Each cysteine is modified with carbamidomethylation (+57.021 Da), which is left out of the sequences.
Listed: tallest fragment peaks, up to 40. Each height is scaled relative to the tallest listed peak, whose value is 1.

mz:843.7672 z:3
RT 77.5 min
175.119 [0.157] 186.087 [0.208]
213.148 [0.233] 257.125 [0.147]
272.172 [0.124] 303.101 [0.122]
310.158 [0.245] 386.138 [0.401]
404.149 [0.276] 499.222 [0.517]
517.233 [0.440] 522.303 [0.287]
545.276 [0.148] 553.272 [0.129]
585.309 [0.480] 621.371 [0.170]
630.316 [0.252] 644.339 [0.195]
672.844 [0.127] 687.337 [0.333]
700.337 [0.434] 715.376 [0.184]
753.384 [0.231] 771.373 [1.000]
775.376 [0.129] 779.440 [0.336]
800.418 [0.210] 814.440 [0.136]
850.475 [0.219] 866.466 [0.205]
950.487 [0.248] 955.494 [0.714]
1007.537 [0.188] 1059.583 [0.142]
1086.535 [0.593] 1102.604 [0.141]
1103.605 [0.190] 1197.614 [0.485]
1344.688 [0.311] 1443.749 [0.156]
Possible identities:
* [+42.0106]-METLLGIKGPDFVMLAADTTHAR, probability 0.99
Mods: acetylation on the N-terminus
Monoisotopic mass: 2528.2767 Da
Matched intensity: 65%
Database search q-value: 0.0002
Protein's organism: Drosophila melanogaster
Observed mass: 2528.280 Da
Order taken from the database: M1-E2, K8-D11, L15-A16, T19-A22
Labelled peaks: 175.12 y1, 585.31 y5, 700.34 y6, 771.37 y7, 955.49 y9, 1086.54 y10, 950.49 y18²⁺, 303.10 b2, 404.15 b3, 517.23 b4, 630.32 b5, 687.34 b6, 800.42 b7, 1197.61 b11, 1344.69 b12, 672.84 b12²⁺, 1443.75 b13, 386.14 b3-H2O, 499.22 b4-H2O

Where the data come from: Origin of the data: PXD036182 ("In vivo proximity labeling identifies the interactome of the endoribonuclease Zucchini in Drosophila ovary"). Source organism: Drosophila melanogaster. Recorded for this sample: material: ovary; extract: streptavidin-enriched biotinylated peptides. Proteins were proteolysed with trypsin. Instrument: Orbitrap Eclipse, HCD.